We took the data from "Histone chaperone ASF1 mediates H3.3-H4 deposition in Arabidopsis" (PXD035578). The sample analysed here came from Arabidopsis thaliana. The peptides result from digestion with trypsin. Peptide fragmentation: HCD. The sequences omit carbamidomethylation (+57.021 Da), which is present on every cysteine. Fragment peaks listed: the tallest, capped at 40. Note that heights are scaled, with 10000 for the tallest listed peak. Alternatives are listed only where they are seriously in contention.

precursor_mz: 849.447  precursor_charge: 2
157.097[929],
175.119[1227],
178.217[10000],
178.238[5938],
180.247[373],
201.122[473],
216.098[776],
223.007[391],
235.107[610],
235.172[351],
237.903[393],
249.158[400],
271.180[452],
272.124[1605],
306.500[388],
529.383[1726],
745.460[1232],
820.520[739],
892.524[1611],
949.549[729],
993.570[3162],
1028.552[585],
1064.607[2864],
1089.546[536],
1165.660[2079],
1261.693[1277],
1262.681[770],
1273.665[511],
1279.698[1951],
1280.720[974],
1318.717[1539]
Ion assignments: {"175.119": "y1", "529.383": "y4", "745.460": "y6", "892.524": "y7", "993.570": "y8", "1064.607": "y9", "1165.660": "y10", "1279.698": "y11", "157.097": "b2", "272.124": "b3", "1261.693": "y11-H2O", "1262.681": "y11-NH3", "216.098": "NT internal"}
Likeliest peptide: GVDFNTATFTDILKR
Posterior probability: 0.99
Other contenders: none found
PTMs: none
Chemical formula: C76H120N20O24
Explained intensity: 46%
Backbone bonds with an ion: 10 of 14
Measured neutral mass: 1696.879 Da